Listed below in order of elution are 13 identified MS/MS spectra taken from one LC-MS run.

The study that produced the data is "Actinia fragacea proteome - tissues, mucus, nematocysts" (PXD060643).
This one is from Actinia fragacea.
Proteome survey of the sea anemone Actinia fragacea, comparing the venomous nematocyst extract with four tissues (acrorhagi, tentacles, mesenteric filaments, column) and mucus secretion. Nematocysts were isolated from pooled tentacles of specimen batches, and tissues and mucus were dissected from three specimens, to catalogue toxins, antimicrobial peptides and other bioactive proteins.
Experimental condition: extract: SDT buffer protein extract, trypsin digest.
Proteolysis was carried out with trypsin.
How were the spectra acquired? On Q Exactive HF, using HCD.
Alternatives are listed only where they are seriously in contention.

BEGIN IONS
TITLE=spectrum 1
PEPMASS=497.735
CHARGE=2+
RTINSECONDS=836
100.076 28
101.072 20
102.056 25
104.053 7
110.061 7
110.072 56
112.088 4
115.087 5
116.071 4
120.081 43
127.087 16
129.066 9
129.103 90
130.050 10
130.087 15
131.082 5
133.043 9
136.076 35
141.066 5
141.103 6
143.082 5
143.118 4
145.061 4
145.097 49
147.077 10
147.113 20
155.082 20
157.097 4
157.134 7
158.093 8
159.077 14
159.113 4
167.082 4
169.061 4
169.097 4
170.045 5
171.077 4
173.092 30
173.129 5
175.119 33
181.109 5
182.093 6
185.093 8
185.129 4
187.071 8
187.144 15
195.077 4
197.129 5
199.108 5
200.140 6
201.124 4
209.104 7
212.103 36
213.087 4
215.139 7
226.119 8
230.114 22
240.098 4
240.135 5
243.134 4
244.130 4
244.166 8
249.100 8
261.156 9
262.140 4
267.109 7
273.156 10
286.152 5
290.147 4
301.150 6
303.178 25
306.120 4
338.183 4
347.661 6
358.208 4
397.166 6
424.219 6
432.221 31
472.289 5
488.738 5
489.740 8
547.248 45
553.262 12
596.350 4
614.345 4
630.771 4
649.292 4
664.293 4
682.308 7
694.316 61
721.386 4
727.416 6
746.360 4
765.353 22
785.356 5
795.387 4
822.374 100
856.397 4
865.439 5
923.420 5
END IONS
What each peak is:
mz,ion
175.119,y1 +R
303.178,y2 +Q
432.221,y3 +E
547.248,y4 +D
694.316,y5 +F
347.661,y5++
765.353,y6 +A
822.374,y7 +G
923.420,y8 +T
173.092,b2 +AT
230.114,b3 +G
301.150,b4 +A
158.093,y1-NH3
286.152,y2-NH3
155.082,b2-H2O
212.103,b3-H2O
145.097,a2
273.156,a4
129.066,int. GA
131.082,int. TG-CO
141.066,int. TG-H2O
159.077,int. TG
101.072,Imm-Q
102.056,Imm-E
112.088,Imm-R-NH3
120.081,Imm-F
Best hit: ATGAFDEQR 0.99
Bond coverage: 8 of 8

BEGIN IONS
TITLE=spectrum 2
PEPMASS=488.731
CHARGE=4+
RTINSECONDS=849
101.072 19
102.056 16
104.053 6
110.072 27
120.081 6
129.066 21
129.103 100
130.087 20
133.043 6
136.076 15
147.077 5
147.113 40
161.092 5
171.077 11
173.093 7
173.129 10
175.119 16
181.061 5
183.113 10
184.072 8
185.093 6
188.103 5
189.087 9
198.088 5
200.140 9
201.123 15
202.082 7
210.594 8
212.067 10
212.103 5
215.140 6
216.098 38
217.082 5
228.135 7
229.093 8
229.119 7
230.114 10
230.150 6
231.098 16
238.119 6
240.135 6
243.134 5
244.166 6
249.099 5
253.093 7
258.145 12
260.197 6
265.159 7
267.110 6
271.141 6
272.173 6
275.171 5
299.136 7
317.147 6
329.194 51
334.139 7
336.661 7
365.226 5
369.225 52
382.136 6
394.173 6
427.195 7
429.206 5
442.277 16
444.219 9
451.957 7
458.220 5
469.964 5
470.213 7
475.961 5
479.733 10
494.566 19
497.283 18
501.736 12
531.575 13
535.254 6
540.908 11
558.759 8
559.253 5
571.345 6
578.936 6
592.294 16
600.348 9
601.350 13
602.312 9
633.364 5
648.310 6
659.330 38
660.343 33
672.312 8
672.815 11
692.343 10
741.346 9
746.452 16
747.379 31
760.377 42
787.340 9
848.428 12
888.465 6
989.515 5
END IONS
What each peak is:
mz,ion
147.113,y1 +K
275.171,y2 +Q
535.254,y4 +EM
672.312,y5 +H
336.661,y5++
787.340,y6 +D
394.173,y6++
458.220,y7++ +K
501.736,y8++ +S
558.759,y9++ +N
672.815,y11++ +DL
741.346,y12++ +H
494.566,y12+++
229.093,b2 +NN
129.103,y1-H2O
130.087,y1-NH3
258.145,y2-NH3
212.067,b2-NH3
101.072,Imm-Q
102.056,Imm-E
104.053,Imm-M
110.072,Imm-H
Best hit: NNLEHDLNSKDHEMQK 0.99
Bond coverage: 11 of 15

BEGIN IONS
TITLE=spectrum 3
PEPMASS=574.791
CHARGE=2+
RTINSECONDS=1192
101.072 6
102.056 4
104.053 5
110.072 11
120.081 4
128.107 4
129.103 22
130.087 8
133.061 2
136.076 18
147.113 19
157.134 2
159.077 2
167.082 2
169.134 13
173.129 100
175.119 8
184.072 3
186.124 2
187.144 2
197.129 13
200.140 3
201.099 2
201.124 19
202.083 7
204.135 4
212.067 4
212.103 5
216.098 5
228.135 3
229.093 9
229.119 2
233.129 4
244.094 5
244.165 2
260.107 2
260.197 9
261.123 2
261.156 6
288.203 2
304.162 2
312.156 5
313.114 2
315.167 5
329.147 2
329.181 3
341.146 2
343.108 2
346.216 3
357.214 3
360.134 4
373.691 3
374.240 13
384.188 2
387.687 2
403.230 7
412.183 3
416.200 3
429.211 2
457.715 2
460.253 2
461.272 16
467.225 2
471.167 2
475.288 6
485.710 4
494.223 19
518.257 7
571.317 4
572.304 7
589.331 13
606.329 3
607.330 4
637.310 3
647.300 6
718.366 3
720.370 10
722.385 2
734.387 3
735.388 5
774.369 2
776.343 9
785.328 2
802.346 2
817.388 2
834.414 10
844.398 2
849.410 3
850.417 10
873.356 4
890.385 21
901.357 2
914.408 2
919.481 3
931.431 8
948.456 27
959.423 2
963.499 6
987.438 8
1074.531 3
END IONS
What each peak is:
mz,ion
147.113,y1 +K
260.197,y2 +L
374.240,y3 +N
461.272,y4 +S
589.331,y5 +Q
720.370,y6 +M
834.414,y7 +N
948.456,y8 +N
201.124,b2 +SI
315.167,b3 +N
429.211,b4 +N
129.103,y1-H2O
130.087,y1-NH3
357.214,y3-NH3
571.317,y5-H2O
572.304,y5-NH3
817.388,y7-NH3
931.431,y8-NH3
412.183,b4-NH3
173.129,a2
184.072,int. SN-H2O
200.140,int. IN-CO
201.099,int. NN-CO
202.083,int. SN
216.098,int. QS
228.135,int. IN
229.093,int. NN
260.107,int. MQ
360.134,int. NNM
101.072,Imm-Q
104.053,Imm-M
Best hit: SINNMQSNLK 0.99
Bond coverage: 8 of 9
Another precursor seems to contribute: YPNEEDVER (2+), giving y1 175.119, b2 261.123, y2 304.162, y3 403.230, y4 518.257, y5 647.300, y6 776.343, y7 890.385, y8 987.438

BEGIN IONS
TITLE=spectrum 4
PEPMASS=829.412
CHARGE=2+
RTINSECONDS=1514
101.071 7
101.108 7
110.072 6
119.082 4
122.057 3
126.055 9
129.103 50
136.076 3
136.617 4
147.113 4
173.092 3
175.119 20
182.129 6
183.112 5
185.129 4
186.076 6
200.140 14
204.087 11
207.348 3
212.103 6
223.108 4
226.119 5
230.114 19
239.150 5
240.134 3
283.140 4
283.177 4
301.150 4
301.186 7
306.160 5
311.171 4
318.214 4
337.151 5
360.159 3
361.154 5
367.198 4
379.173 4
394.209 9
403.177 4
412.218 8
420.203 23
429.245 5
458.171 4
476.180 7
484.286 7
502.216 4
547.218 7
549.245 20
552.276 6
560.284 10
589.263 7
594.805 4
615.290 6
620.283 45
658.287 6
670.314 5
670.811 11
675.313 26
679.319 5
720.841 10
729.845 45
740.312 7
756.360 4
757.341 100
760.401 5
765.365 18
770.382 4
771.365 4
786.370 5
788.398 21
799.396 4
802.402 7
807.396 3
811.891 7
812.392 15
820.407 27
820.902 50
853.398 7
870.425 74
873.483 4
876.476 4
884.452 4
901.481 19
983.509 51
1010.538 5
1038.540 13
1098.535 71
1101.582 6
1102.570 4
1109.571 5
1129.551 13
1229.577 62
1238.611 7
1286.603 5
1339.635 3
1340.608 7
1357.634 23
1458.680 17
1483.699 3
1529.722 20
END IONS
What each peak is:
mz,ion
175.119,y1 +R
306.160,y2 +M
420.203,y3 +N
549.245,y4 +E
620.283,y5 +A
757.341,y6 +H
870.425,y7 +I
983.509,y8 +I
1098.535,y9 +D
1229.577,y10 +M
615.290,y10++
1357.634,y11 +Q
679.319,y11++
1458.680,y12 +T
729.845,y12++
1529.722,y13 +A
765.365,y13++
200.140,b2 +KA
301.186,b3 +T
429.245,b4 +Q
560.284,b5 +M
675.313,b6 +D
788.398,b7 +I
901.481,b8 +I
1038.540,b9 +H
1109.571,b10 +A
1238.611,b11 +E
1483.699,b13 +NM
403.177,y3-NH3
740.312,y6-NH3
853.398,y7-NH3
1339.635,y11-H2O
1340.608,y11-NH3
670.314,y11-H2O++
670.811,y11-NH3++
720.841,y12-H2O++
756.360,y13-H2O++
182.129,b2-H2O
183.112,b2-NH3
283.177,b3-H2O
412.218,b4-NH3
658.287,b6-NH3
770.382,b7-H2O
771.365,b7-NH3
884.452,b8-NH3
101.108,a1
760.401,a7
873.483,a8
820.407,p-H2O++
820.902,p-NH3++
173.092,int. AT
212.103,int. TQ-H2O
230.114,int. TQ
283.140,int. ATQ-H2O
301.150,int. ATQ
360.159,int. MDI
361.154,int. TQM
476.180,int. TQMD
101.071,Imm-Q
110.072,Imm-H
Best hit: KATQMDIIHAENMR 0.99
Bond coverage: 13 of 13

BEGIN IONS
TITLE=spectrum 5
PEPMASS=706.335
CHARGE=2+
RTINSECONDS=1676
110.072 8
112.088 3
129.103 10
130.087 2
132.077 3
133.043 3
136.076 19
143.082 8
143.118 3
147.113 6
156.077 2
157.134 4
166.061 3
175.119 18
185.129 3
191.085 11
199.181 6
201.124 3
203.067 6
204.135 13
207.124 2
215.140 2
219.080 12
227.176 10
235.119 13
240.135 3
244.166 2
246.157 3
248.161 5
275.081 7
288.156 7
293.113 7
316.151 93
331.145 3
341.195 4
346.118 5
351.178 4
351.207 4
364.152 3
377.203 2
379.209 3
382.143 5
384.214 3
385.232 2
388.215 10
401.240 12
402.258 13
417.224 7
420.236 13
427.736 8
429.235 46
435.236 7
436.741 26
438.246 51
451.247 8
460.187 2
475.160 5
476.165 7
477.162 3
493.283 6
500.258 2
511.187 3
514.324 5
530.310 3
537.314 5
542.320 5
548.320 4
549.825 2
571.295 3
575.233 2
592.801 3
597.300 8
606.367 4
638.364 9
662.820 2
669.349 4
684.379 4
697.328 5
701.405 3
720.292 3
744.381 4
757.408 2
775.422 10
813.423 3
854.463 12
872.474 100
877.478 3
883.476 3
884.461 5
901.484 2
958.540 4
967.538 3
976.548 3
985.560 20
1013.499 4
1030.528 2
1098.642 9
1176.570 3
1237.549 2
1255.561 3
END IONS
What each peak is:
mz,ion
175.119,y1 +R
402.258,y3 +AR
701.405,y6 +LAD
351.207,y6++
901.484,y8 +AE
451.247,y8++
1030.528,y9 +E
597.300,y10++ +Y
662.820,y11++ +M
219.080,b2 +SM
382.143,b3 +Y
511.187,b4 +E
1237.549,b11
385.232,y3-NH3
500.258,y4-NH3
571.295,y5-NH3
684.379,y6-NH3
813.423,y7-NH3
883.476,y8-H2O
884.461,y8-NH3
1013.499,y9-NH3
1176.570,y10-NH3
191.085,a2
697.328,p-H2O++
112.088,Imm-R-NH3
136.076,Imm-Y
Best hit: SMYEAELADARR 0.99
Bond coverage: 7 of 11

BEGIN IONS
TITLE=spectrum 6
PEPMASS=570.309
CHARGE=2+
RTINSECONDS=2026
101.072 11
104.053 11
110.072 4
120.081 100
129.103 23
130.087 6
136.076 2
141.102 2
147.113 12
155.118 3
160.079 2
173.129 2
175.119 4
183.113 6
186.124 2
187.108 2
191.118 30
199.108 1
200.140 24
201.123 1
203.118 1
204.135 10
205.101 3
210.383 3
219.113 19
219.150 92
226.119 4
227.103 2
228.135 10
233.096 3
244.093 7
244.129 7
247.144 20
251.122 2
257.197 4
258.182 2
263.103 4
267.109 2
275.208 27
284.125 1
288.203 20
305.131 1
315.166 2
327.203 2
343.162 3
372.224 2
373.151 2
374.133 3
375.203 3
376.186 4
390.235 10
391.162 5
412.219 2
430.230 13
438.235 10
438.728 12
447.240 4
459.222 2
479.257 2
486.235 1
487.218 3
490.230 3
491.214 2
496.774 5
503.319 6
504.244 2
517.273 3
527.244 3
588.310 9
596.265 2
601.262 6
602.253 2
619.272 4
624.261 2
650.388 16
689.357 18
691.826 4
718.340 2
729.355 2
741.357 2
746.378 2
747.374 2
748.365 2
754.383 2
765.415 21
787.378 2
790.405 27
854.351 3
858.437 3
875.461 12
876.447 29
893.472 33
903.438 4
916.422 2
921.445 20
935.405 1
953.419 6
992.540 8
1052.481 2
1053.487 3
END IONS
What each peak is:
mz,ion
147.113,y1 +K
275.208,y2 +K
390.235,y3 +D
503.319,y4 +L
650.388,y5 +F
765.415,y6 +D
893.472,y7 +Q
447.240,y7++
992.540,y8 +V
496.774,y8++
247.144,b2 +FV
375.203,b3 +Q
490.230,b4 +D
129.103,y1-H2O
130.087,y1-NH3
257.197,y2-H2O
258.182,y2-NH3
372.224,y3-H2O
875.461,y7-H2O
876.447,y7-NH3
438.235,y7-H2O++
438.728,y7-NH3++
219.150,a2
200.140,int. VQ-CO
228.135,int. VQ
244.093,int. QD
244.129,int. DK
263.103,int. DF
343.162,int. VQD
376.186,int. DFL
391.162,int. QDF
491.214,int. DFLD
504.244,int. QDFL
101.072,Imm-Q
120.081,Imm-F
Best hit: FVQDFLDKK 0.99
Bond coverage: 8 of 8

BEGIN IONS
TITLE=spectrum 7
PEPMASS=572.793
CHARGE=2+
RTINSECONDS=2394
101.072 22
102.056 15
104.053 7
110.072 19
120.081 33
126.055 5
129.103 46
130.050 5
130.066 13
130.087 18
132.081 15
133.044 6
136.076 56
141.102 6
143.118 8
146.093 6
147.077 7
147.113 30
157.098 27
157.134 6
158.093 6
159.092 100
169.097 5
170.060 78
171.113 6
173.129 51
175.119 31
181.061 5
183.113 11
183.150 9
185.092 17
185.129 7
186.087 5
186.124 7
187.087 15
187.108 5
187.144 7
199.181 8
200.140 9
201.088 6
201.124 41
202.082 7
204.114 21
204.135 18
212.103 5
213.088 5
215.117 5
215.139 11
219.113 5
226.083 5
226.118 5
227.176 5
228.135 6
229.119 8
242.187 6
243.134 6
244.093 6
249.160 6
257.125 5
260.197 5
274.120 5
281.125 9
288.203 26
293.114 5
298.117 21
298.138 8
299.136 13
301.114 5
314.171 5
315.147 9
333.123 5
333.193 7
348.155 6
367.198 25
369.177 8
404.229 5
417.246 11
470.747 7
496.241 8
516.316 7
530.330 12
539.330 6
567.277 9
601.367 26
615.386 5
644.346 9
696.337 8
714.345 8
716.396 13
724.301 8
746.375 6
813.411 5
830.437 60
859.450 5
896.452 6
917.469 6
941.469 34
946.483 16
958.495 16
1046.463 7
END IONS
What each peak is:
mz,ion
175.119,y1 +R
288.203,y2 +I
417.246,y3 +E
530.330,y4 +L
601.367,y5 +A
716.396,y6 +D
830.437,y7 +N
958.495,y8 +Q
315.147,b2 +WQ
158.093,y1-NH3
813.411,y7-NH3
941.469,y8-NH3
470.747,y8-H2O++
298.117,b2-NH3
301.114,int. NDA
314.171,int. ALE
101.072,Imm-Q
102.056,Imm-E
159.092,Imm-W
Best hit: WQNDALEIR 0.99
Bond coverage: 8 of 8

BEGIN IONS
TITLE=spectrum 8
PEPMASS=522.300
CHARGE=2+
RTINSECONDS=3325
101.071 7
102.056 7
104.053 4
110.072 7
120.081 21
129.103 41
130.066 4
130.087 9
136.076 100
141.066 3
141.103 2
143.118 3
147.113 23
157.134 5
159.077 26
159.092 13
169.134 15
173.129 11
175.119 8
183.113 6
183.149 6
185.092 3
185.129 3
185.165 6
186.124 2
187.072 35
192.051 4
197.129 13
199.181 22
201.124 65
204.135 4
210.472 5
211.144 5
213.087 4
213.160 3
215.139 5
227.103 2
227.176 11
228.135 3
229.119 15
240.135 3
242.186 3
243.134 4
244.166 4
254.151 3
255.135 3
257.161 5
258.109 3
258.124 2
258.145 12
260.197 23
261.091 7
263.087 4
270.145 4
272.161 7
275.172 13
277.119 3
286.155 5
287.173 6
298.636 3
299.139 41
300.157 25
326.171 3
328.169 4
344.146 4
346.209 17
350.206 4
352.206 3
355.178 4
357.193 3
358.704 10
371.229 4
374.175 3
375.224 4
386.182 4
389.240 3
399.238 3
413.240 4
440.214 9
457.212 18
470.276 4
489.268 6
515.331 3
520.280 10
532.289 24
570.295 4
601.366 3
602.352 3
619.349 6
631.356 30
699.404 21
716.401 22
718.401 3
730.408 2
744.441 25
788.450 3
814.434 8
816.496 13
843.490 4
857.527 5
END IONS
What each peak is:
mz,ion
147.113,y1 +K
275.172,y2 +Q
346.209,y3 +A
532.289,y4 +W
631.356,y5 +V
744.441,y6 +L
857.527,y7 +L
187.072,b2 +DA
300.157,b3 +L
413.240,b4 +L
129.103,y1-H2O
130.087,y1-NH3
257.161,y2-H2O
258.145,y2-NH3
159.077,a2
272.161,a3
357.193,int. VWA
386.182,int. WAQ
399.238,int. LVW
470.276,int. LVWA
101.071,Imm-Q
159.092,Imm-W
Best hit: DALLVWAQK 0.99
Bond coverage: 7 of 8

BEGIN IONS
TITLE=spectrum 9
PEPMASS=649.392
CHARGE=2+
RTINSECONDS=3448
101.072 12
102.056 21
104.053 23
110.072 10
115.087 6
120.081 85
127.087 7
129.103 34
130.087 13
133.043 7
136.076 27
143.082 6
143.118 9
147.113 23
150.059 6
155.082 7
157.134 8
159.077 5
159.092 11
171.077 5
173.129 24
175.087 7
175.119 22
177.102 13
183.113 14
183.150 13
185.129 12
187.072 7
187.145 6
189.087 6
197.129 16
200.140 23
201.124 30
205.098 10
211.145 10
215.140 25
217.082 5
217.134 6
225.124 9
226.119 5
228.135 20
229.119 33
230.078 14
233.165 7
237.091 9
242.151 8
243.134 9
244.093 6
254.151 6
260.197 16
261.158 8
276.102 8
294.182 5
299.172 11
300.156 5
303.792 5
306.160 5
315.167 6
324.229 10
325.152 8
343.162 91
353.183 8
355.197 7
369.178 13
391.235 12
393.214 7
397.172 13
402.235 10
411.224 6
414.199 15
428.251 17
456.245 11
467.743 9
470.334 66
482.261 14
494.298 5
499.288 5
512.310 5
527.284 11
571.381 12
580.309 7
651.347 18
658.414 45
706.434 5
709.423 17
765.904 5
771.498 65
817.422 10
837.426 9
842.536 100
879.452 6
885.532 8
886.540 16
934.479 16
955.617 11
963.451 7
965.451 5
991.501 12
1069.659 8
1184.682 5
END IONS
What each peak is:
mz,ion
147.113,y1 +K
260.197,y2 +L
470.334,y4 +PI
571.381,y5 +T
658.414,y6 +S
771.498,y7 +I
842.536,y8 +A
955.617,y9 +L
1069.659,y10 +N
1184.682,y11 +D
229.119,b2 +LD
343.162,b3 +N
456.245,b4 +L
527.284,b5 +A
129.103,y1-H2O
130.087,y1-NH3
325.152,b3-H2O
201.124,a2
315.167,a3
428.251,a4
499.288,a5
299.172,int. NLA
324.229,int. PIL
414.199,int. DNLA
Best hit: LDNLAISTPILK 0.99
Bond coverage: 10 of 11

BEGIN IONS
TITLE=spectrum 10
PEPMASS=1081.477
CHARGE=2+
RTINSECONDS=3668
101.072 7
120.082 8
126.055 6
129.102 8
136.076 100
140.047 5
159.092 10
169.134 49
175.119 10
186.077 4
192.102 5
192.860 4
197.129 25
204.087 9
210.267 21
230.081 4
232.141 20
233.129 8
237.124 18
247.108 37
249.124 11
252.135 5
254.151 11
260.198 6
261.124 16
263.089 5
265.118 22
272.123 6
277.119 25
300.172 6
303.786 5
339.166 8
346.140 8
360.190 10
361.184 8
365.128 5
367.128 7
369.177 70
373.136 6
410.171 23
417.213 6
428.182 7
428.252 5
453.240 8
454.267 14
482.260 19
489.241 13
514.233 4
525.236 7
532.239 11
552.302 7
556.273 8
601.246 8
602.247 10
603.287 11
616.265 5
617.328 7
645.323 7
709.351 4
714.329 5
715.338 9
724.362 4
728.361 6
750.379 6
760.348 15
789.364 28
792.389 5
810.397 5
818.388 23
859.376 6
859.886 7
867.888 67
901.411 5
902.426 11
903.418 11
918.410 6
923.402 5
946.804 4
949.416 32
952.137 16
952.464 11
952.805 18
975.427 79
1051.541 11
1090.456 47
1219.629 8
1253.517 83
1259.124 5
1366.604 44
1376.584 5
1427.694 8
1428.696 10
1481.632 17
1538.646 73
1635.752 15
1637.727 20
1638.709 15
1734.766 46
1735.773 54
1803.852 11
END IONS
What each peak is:
mz,ion
175.119,y1 +R
232.141,y2 +G
361.184,y3 +E
489.241,y4 +Q
603.287,y5 +N
789.364,y6 +W
918.410,y7 +E
975.427,y8 +G
1090.456,y9 +D
1253.517,y10 +Y
1366.604,y11 +I
1481.632,y12 +D
1538.646,y13 +G
1637.727,y14 +V
1734.766,y15 +P
867.888,y15++
949.416,y16++ +Y
265.118,b2 +YT
428.182,b3 +Y
525.236,b4 +P
859.376,y15-NH3++
247.108,b2-H2O
410.171,b3-H2O
237.124,a2
169.134,int. PV-CO
197.129,int. PV
233.129,int. YP-CO
254.151,int. PVG
261.124,int. YP
272.123,int. VGD
360.190,int. YPV
369.177,int. PVGD
417.213,int. YPVG
482.260,int. PVGDI
645.323,int. PVGDIY
101.072,Imm-Q
136.076,Imm-Y
159.092,Imm-W
859.886,y15-NH3++ isotope
1735.773,y15 isotope
Best hit: YTYPVGDIYDGEWNQEGR 0.99
Bond coverage: 16 of 17

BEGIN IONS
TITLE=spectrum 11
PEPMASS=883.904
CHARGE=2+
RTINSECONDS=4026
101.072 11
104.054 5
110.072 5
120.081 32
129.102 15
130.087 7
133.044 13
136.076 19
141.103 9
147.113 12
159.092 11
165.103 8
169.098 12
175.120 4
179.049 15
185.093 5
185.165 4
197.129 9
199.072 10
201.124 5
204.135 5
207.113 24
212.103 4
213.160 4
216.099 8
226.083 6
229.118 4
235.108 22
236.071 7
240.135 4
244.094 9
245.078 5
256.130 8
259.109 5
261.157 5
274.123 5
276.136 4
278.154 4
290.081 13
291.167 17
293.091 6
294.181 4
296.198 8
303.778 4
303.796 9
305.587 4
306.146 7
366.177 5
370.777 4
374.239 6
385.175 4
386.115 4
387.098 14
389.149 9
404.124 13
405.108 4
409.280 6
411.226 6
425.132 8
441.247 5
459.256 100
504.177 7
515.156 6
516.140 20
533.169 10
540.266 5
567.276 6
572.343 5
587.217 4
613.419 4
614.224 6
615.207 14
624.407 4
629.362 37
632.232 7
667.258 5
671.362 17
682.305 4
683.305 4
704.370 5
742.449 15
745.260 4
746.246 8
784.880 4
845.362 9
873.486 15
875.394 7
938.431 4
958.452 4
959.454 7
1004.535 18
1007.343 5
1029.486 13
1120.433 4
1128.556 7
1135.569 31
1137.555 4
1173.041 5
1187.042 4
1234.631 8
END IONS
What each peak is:
mz,ion
147.113,y1 +K
204.135,y2 +G
291.167,y3 +S
459.256,y5 +PA
572.343,y6 +L
629.362,y7 +G
742.449,y8 +I
873.486,y9 +M
1004.535,y10 +M
1135.569,y11 +M
1234.631,y12 +V
244.094,b2 +QD
404.124,b3 +C[+57.0215]
533.169,b4 +E
632.232,b5 +V
129.102,y1-H2O
130.087,y1-NH3
441.247,y5-H2O
226.083,b2-H2O
386.115,b3-H2O
387.098,b3-NH3
515.156,b4-H2O
516.140,b4-NH3
614.224,b5-H2O
615.207,b5-NH3
745.260,b6-H2O
746.246,b6-NH3
1007.343,b8-H2O
1120.433,b9-H2O
101.072,a1
216.099,a2
875.394,p-NH3++
141.103,int. PA-CO
169.098,int. PA
201.124,int. EV-CO
229.118,int. EV
256.130,int. PAS
290.081,int. C[+57.0215]E
389.149,int. C[+57.0215]EV
405.108,int. DC[+57.0215]E
504.177,int. DC[+57.0215]EV
104.054,Imm-M
133.044,Imm-C(cam)
Best hit: QDC[+57.0215]EVMMMIGLPASGK 0.99
Bond coverage: 13 of 15

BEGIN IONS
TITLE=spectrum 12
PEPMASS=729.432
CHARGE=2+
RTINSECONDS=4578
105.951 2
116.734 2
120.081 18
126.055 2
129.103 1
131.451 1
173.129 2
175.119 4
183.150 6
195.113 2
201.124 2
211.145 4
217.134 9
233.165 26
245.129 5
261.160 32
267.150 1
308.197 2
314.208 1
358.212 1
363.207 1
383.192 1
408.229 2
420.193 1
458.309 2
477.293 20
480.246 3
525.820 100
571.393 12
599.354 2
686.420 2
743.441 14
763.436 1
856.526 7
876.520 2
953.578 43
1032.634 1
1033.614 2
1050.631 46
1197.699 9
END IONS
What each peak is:
mz,ion
175.119,y1 +R
458.309,y4 +GIL
571.393,y5 +L
686.420,y6 +D
743.441,y7 +G
856.526,y8 +I
953.578,y9 +P
477.293,y9++
1050.631,y10 +P
525.820,y10++
1197.699,y11 +F
599.354,y11++
261.160,b2 +IF
408.229,b3 +F
1033.614,y10-NH3
233.165,a2
183.150,int. PI-CO
195.113,int. PP
211.145,int. PI
217.134,int. FP-CO
245.129,int. FP
308.197,int. PPI
383.192,int. PIGD
480.246,int. PPIGD
120.081,Imm-F
Best hit: IFFPPIGDLGILR 0.99
Bond coverage: 9 of 12

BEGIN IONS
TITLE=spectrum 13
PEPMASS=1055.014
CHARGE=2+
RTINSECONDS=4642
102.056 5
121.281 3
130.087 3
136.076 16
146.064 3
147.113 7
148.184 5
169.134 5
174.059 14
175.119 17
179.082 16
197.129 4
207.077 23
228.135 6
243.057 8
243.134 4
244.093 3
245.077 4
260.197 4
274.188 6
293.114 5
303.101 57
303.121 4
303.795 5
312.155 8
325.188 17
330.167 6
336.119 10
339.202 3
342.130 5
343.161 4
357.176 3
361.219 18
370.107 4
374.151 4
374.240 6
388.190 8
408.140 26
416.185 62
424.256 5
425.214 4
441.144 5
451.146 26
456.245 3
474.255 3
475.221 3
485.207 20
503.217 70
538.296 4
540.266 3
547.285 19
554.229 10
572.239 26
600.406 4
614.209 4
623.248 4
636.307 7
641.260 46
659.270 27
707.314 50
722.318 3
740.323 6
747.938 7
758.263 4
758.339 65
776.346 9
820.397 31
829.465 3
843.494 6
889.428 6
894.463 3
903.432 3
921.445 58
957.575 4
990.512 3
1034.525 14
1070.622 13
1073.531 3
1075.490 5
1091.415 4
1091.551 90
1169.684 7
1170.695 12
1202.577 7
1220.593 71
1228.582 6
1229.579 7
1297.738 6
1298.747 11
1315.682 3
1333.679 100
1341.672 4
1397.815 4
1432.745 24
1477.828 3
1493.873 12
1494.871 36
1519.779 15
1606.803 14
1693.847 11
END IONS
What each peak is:
mz,ion
175.119,y1 +R
274.188,y2 +V
361.219,y3 +S
547.285,y5 +GE
707.314,y6 +C[+57.0215]
820.397,y7 +L
921.445,y8 +T
1034.525,y9 +L
1091.551,y10 +G
1220.593,y11 +E
1333.679,y12 +I
1432.745,y13 +V
1519.779,y14 +S
1606.803,y15 +S
1693.847,y16 +S
174.059,b1 +[+42.0106]-M
303.101,b2 +E
416.185,b3 +L
503.217,b4 +S
776.346,b7 +SSV
889.428,b8 +I
1075.490,b10 +EG
903.432,y8-H2O
1073.531,y10-H2O
1202.577,y11-H2O
485.207,b4-H2O
572.239,b5-H2O
659.270,b6-H2O
758.339,b7-H2O
146.064,a1
388.190,a3
475.221,a4
243.134,int. EL
312.155,int. ELS-H2O
330.167,int. ELS
102.056,Imm-E
Best hit: [+42.0106]-MELSSSVIEGLTLC[+57.0215]GESVR 0.99
Bond coverage: 17 of 18